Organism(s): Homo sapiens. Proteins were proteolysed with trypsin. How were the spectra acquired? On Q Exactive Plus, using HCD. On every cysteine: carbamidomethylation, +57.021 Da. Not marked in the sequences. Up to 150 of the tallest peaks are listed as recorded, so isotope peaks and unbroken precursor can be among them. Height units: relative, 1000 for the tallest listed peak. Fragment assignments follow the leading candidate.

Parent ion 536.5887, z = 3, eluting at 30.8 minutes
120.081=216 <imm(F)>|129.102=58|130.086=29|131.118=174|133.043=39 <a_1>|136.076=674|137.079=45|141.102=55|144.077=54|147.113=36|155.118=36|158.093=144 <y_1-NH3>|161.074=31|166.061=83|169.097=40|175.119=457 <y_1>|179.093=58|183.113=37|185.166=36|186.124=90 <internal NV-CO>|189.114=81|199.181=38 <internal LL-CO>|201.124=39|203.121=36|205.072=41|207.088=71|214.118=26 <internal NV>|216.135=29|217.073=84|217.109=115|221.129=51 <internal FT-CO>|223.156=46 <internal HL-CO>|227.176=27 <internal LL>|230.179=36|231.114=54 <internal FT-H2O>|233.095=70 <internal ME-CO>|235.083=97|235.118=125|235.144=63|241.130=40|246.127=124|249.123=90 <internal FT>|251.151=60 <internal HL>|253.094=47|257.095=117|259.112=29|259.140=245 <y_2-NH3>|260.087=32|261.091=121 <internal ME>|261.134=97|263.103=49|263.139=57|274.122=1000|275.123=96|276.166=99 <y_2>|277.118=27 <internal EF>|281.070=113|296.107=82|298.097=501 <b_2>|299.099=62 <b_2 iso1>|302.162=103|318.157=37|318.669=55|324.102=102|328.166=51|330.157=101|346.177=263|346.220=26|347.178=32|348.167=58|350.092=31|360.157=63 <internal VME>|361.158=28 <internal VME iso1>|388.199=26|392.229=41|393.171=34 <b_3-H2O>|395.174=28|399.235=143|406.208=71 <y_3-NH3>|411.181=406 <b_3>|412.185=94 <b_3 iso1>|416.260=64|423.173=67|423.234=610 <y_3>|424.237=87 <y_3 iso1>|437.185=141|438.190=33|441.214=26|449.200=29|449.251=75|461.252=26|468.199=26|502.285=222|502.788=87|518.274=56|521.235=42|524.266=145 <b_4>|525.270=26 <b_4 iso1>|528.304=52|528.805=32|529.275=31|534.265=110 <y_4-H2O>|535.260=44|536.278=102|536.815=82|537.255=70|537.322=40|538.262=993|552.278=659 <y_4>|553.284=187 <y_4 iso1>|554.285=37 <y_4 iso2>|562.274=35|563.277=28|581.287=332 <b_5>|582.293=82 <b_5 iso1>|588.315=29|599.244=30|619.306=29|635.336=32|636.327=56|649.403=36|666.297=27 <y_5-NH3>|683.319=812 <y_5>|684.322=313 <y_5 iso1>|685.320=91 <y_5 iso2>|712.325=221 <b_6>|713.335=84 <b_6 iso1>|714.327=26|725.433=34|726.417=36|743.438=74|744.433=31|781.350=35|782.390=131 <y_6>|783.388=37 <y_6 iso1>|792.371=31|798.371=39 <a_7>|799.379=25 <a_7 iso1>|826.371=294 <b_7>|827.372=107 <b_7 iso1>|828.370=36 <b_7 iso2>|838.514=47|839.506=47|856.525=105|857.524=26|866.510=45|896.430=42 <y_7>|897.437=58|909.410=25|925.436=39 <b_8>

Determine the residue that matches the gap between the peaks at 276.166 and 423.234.
Delta = 147.068; match: phenylalanine (F) (residue mass 147.068).

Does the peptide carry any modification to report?
No, none to report.

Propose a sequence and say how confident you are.
CHLLGMNVMEFTR
Certainty: 0.99
Could also be: none